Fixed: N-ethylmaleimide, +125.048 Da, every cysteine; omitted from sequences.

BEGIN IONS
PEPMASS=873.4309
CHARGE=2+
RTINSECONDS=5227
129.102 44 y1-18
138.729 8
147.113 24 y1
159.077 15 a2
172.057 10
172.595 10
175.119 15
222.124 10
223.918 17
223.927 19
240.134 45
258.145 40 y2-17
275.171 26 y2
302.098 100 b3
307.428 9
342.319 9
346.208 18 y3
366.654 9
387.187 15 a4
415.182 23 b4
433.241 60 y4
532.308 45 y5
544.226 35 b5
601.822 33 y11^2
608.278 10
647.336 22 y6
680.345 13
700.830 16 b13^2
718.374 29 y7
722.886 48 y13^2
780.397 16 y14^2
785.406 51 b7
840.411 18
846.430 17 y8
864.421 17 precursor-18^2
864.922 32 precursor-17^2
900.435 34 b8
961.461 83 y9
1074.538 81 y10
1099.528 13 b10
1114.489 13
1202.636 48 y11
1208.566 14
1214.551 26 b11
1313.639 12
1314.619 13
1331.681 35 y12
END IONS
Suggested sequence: DADIEKIDQADVSAQK - 99%
Mods: none
Molecular formula: C72H120N20O30
Monoisotopic mass: 1744.8479 Da
Mass error: -0.4 ppm
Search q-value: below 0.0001
Protein: SD04942p (ca, Q8T9D9)
Protein positions: 435-450
Taxon: Drosophila melanogaster

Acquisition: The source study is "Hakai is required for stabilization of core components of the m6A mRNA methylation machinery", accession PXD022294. The sample analysed here came from Drosophila melanogaster. Conditions of this sample: strain: S2R+; material: cells; genotype: control knockdown (lacZ dsRNA). Digest: trypsin. Acquisition: HCD on Q Exactive Plus.